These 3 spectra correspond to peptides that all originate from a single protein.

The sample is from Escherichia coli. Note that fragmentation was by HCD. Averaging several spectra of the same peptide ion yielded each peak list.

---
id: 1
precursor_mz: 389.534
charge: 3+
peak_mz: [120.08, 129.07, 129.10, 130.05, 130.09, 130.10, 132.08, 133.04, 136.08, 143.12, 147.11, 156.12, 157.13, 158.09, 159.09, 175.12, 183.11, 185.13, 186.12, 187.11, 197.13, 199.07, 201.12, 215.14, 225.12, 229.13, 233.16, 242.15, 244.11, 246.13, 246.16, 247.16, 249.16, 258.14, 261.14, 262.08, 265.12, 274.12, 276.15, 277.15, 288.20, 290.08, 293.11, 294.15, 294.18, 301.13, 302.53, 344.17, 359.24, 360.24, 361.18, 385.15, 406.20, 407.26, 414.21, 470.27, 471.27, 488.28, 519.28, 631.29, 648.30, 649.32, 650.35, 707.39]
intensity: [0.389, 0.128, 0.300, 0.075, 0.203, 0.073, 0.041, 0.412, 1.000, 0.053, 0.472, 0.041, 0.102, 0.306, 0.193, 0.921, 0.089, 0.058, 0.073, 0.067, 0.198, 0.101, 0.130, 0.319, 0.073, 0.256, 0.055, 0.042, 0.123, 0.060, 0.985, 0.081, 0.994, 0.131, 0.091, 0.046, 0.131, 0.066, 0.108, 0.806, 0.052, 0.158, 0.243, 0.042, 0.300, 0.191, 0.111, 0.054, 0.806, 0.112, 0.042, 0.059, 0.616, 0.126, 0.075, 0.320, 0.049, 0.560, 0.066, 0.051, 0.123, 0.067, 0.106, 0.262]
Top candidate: LYELC[+57.0215]EIAR, probability 99%
Ion assignments:
136.08  immonium Y
249.16  a2
246.16  y2
175.12  y1
277.15  b2
359.24  y3
406.20  b3
488.28  y4
133.04  immonium C(cam)
470.27  y4-H2O
158.09  y1-NH3
229.13  y2-NH3
293.11  internal-YE
290.08  internal-C[+57.0215]E
265.12  internal-YE-CO
360.24  y3 M+1
157.13  internal-IA-CO
247.16  y2 M+1
274.12  internal-LC[+57.0215]
519.28  b4
246.13  internal-LC[+57.0215]-CO
185.13  internal-IA
631.29  y5-NH3
471.27  y4-H2O M+1
262.08  internal-C[+57.0215]E-CO

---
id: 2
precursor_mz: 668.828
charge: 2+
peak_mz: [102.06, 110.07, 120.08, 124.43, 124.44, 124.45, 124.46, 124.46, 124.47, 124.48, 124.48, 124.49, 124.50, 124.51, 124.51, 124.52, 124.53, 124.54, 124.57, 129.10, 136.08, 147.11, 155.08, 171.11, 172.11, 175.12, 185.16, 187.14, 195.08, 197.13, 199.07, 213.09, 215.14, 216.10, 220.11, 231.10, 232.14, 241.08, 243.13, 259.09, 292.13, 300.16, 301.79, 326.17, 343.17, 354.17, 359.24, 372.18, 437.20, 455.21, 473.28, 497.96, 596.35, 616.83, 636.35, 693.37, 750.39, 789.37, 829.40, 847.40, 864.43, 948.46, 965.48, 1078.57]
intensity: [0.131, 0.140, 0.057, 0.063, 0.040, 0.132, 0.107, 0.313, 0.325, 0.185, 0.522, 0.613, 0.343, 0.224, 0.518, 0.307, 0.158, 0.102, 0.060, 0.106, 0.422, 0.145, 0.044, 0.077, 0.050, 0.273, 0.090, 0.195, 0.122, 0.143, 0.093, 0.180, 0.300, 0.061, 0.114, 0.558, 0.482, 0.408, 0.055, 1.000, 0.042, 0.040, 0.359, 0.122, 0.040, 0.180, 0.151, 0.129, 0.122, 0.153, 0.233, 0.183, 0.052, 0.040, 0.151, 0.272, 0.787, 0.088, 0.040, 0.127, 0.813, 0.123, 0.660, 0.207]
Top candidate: EELTNGGYNI[+14.0157]GR, probability 99%
Ion assignments:
259.09  b2
864.43  y8
750.39  y7
965.48  y9
231.10  a2
232.14  y2
136.08  immonium Y
241.08  b2-H2O
215.14  internal-LT
175.12  y1
693.37  y6
473.28  y4
1078.57  y10
187.14  internal-LT-CO
354.17  b3-H2O
455.21  b4-H2O
636.35  y5
359.24  y3
197.13  internal-LT-H2O
102.06  a1
372.18  b3
847.40  y8-NH3
948.46  y9-NH3
216.10  internal-TN
243.13  internal-EL

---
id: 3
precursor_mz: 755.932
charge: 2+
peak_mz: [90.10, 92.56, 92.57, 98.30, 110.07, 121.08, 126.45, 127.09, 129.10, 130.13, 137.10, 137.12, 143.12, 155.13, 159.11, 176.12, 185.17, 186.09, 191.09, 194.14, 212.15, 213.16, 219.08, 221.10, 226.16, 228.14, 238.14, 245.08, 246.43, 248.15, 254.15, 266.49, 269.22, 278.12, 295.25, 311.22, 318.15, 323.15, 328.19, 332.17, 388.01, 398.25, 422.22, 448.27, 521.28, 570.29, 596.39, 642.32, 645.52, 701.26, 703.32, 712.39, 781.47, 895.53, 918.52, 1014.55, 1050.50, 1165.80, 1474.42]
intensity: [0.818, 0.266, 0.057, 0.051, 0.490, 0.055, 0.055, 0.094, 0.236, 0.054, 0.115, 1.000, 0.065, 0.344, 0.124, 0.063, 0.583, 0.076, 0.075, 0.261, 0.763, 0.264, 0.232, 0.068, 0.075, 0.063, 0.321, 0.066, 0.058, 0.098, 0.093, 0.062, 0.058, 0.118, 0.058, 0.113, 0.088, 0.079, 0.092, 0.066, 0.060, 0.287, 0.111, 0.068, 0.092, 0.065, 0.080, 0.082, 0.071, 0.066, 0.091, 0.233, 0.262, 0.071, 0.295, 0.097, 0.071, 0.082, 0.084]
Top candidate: LVDEK[+8.0142]HGQVVSVGK[+8.0142], probability 99%
Ion assignments:
137.12  y1-H2O
212.15  y2
185.17  a2
110.07  immonium H
155.13  y1
918.52  y9
398.25  y4
213.16  b2
781.47  y8
194.14  y2-H2O
712.39  b6-H2O
311.22  y3
422.22  internal-HGQV
1014.55  b9
328.19  b3
596.39  y6
323.15  internal-HGQ

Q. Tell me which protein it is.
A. Phosphopentomutase (deoB, P0A6K6).

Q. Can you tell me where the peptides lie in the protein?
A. LYELCEIAR (190-198), EELTNGGYNIGR (199-210), LVDEKHGQVVSVGK (246-259).

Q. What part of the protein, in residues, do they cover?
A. 9% (35 of 407 residues).